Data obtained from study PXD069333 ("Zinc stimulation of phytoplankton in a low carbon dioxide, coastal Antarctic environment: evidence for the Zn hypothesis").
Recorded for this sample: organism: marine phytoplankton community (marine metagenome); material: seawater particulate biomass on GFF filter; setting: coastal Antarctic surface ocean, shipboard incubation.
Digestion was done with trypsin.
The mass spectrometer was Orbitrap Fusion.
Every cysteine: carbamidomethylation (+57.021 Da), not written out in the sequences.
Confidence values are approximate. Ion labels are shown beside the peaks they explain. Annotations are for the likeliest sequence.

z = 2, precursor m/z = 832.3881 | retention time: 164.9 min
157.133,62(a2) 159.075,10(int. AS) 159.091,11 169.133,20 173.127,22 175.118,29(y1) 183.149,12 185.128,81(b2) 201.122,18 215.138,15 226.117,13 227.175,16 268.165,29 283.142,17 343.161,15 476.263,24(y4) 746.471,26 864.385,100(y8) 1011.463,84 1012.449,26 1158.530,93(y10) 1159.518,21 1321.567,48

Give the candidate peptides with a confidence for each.
- ALASYFFGSEDAMVR (confidence 90%)

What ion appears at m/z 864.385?
Identity of m/z 864.385: y8 - the last 8 residues (GSEDAMVR), charge 1+.

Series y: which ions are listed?
y1, y4, y8 and y10.

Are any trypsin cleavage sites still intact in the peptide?
Missed cleavages: none.

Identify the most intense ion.
The peak at m/z 864.385 is assigned to y8, which represents the last 8 residues (GSEDAMVR), charge 1+.